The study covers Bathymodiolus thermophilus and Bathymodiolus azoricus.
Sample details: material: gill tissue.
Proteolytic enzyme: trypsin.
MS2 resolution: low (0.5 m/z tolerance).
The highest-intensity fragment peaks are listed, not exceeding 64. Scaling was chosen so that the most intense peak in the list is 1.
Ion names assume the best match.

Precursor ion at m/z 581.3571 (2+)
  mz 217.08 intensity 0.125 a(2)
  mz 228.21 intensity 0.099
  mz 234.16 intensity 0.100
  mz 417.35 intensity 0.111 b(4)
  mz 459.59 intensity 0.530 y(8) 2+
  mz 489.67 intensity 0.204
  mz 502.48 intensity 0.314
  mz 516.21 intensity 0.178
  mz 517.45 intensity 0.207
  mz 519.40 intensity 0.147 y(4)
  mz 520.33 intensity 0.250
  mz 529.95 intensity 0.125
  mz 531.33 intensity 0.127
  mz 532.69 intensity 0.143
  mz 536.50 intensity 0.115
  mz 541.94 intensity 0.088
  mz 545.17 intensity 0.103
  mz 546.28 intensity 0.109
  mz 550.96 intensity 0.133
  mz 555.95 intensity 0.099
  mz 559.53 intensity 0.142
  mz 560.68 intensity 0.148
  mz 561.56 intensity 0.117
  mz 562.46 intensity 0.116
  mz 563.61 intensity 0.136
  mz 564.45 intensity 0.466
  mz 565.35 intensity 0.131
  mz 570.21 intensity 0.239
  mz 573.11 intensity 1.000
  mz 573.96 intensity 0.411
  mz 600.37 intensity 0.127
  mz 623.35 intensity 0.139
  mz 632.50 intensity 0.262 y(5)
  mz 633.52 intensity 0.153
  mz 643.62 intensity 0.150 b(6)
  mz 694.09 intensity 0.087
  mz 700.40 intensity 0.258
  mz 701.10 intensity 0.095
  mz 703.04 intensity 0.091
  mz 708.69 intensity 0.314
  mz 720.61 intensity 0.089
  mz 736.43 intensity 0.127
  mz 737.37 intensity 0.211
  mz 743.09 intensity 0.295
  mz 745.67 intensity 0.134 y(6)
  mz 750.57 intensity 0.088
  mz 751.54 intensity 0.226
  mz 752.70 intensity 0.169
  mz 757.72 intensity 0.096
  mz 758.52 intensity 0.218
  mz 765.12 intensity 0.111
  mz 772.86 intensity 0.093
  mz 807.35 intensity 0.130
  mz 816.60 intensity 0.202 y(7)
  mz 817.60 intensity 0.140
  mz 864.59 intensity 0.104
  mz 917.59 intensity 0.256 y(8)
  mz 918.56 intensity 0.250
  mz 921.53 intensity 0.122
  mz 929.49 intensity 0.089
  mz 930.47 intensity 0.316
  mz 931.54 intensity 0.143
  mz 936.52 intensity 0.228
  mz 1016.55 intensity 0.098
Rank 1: MITAIIKPFK [98%]
Molecular formula: C56H96N12O12S | Calculated mass: 1160.6991 Da | Bonds covered: 5 of 9 | Order not shown by the fragments: M1-I2, K7-K10